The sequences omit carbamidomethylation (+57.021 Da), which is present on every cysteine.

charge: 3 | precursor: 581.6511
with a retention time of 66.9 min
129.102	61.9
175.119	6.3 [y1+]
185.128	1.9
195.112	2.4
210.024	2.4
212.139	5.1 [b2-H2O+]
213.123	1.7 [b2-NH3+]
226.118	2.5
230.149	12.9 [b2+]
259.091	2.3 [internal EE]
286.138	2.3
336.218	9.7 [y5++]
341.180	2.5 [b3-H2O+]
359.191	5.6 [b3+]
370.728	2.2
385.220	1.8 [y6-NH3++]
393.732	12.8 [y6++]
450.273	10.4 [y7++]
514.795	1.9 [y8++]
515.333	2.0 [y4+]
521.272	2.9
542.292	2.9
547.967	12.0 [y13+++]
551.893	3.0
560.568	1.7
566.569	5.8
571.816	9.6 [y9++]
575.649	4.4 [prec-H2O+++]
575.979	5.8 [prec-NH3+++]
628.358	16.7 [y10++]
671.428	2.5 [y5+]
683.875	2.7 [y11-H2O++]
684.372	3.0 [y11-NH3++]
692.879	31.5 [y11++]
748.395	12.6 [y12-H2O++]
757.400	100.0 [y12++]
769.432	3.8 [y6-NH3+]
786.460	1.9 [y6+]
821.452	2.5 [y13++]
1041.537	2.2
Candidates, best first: {"TKEEINELN[Deamidated]RVIQR": "99%"}
Formula: C73H127N23O26
Monoisotopic mass: 1741.9323 Da
Precursor mass error: -0.5 ppm
Matched intensity: 75%
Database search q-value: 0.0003
Residues whose order the peaks leave open: V11-Q13

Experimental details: Species listed for the study: Homo sapiens and Mus musculus. The peptides come from proteins digested with trypsin. Instrument of acquisition: Q Exactive.